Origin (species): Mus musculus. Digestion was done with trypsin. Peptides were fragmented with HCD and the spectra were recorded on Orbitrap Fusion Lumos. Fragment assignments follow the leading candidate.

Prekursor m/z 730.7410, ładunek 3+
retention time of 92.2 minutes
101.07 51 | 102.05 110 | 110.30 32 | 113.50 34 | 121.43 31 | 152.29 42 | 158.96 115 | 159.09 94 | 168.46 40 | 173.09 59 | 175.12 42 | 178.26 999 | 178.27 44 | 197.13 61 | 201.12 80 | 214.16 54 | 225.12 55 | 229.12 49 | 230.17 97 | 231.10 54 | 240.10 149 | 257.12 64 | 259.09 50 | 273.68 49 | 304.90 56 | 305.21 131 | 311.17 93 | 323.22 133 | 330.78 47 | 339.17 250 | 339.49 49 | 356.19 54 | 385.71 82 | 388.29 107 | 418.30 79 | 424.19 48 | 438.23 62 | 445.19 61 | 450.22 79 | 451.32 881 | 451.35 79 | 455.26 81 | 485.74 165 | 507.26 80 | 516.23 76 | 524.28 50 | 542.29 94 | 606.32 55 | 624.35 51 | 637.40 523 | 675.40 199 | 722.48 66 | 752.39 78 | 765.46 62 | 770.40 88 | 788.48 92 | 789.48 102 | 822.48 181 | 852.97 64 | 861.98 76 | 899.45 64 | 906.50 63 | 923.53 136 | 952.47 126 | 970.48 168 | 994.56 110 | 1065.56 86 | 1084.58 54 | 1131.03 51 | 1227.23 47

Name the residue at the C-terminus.
Lysine (K)

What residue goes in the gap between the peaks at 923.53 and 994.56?
The difference is 71.03, which corresponds to alanine (A), residue mass 71.04.

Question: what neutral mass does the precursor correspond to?
2189.201 Da [(m/z − 1.00728) × 3].

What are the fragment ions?
a1: 101.07
immonium E: 102.05
immonium W: 159.09
AT internal: 173.09
VE-CO internal: 201.12
VE internal: 229.12
EE-CO internal: 231.10
b2-NH3: 240.10
b2: 257.12
EE internal: 259.09
whole tag: 305.21
b3-NH3: 339.17
b3: 356.19
b4-NH3: 438.23
SVEE internal: 445.19
y1: 451.32
b4: 455.26
b5-H2O: 524.28
b5: 542.29
y2: 637.40
b7-H2O: 752.39
y3: 765.46
b7: 770.40
y4: 822.48
b8: 899.45
y5-NH3: 906.50
y5: 923.53
b9-H2O: 952.47
b9: 970.48
y6: 994.56
b10-H2O: 1065.56

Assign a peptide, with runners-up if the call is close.
QQVVSVEEALLATGQWK[+304.2071] (confidence 0.99)